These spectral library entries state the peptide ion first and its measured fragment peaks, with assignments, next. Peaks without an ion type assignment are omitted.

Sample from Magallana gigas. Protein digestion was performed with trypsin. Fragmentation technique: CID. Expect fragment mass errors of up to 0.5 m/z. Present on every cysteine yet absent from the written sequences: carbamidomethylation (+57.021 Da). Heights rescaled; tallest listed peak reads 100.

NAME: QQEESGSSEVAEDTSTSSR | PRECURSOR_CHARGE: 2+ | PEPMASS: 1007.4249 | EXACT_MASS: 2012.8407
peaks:
[1758.7,3%] y17+ 13C; [1757.8,3%] y17+; [1628.7,2%] y16+; [1500.6,5%] y15+ 13C; [1499.6,8%] y15+
[1461.5,2%] b14-NH3+ 13C; [1460.5,3%] b14-NH3+; [1413.6,6%] y14+ 13C; [1412.5,8%] y14+; [1376.5,3%] b13+
[1359.5,4%] b13-NH3+; [1358.6,3%] b13-H2O+; [1356.5,3%] y13+ 13C; [1355.5,4%] y13+; [1269.6,6%] y12+ 13C
[1268.5,11%] y12+; [1261.5,2%] b12+; [1244.5,2%] b12-NH3+; [1182.5,3%] y11+ 13C; [1181.5,5%] y11+
[1132.5,3%] b11+; [1115.5,5%] b11-NH3+; [1062.3,2%] b10+ 13C; [1061.3,6%] b10+; [1053.4,8%] y10+ 13C
[1052.4,17%] y10+; [1045.3,4%] b10-NH3+ 13C; [1044.3,8%] b10-NH3+; [1043.3,3%] b10-H2O+; [998.6,100%] prec-H2O++
[954.4,18%] y9+ 13C; [953.4,43%] y9+; [944.4,3%] b9-H2O+; [935.3,3%] y9-H2O+; [883.4,9%] y8+ 13C
[882.4,21%] y8+; [754.4,5%] y7+ 13C; [753.4,24%] y7+; [730.2,2%] b7-NH3+ 13C; [729.2,7%] b7-NH3+
[639.3,5%] y6+ 13C; [638.3,12%] y6+; [585.1,3%] b5-NH3+; [538.3,2%] y5+ 13C; [537.2,6%] y5+
[498.2,4%] b4-NH3+; [450.3,3%] y4+
$$$$
Assignment confidence: confident, 99%